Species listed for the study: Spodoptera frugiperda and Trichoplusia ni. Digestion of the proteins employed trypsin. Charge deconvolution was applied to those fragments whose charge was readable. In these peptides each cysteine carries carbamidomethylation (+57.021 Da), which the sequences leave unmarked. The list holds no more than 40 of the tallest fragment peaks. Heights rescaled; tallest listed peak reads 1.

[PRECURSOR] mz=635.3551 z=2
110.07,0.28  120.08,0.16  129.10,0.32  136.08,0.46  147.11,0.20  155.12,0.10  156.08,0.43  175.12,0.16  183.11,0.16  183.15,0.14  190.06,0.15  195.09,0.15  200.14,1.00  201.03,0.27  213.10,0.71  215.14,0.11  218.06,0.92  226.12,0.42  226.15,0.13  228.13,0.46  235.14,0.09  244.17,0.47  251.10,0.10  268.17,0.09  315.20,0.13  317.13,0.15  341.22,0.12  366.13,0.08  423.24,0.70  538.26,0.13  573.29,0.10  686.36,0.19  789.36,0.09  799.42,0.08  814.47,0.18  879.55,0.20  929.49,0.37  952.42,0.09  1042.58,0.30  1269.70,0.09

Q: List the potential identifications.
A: NLIDKLEEAPK
How sure: secure
Runners-up: nothing close

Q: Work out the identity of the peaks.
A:
mz,ion
129.10,y1-H2O+
147.11,y1+
200.14,a2+
226.15,y2-H2O+
228.13,b2+
244.17,y2+
315.20,y3+
341.22,b3+
573.29,y5+
814.47,y7+
929.49,y8+
1042.58,y9+
1269.70,precursor+